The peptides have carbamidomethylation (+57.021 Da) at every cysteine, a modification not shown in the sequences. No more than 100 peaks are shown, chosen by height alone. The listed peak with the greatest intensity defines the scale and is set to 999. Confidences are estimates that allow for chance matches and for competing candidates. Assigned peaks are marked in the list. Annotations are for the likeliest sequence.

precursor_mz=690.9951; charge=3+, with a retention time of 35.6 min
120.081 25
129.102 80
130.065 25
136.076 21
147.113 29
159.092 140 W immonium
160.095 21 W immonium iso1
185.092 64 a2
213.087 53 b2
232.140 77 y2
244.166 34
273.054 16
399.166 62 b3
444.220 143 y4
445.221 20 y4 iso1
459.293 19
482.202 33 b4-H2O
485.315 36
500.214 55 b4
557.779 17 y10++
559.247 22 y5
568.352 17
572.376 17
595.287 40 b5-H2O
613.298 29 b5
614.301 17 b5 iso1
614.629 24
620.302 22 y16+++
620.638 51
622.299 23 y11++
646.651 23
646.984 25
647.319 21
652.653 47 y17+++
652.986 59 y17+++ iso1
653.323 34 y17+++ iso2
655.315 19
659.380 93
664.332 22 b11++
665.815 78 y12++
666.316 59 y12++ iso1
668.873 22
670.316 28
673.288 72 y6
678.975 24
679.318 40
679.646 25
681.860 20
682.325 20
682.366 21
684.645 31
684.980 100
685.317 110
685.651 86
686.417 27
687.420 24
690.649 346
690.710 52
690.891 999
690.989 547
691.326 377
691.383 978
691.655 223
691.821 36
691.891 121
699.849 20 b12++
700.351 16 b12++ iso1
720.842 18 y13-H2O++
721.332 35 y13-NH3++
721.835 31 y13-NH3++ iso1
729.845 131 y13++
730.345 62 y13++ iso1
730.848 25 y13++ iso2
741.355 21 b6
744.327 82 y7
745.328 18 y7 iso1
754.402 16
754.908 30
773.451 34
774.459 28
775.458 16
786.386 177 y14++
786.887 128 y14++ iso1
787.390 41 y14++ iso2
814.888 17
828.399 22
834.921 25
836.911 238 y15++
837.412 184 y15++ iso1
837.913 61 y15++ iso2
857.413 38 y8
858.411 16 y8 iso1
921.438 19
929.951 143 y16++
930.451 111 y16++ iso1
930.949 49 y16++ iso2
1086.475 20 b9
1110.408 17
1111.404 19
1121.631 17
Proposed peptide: DPWTLQSEEKIANDPDGR
Posterior probability: 99%
Mods: none; Elemental formula: C88H135N25O33; Error: -0.9 ppm; Intensity explained: 36%; Observed mass: 2069.963 Da; Order not fixed by the main ion series: P15-D16, G17-R18

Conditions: The sample: run type: standard. Note that fragmentation was by HCD. Origin: chemical peptide synthesis.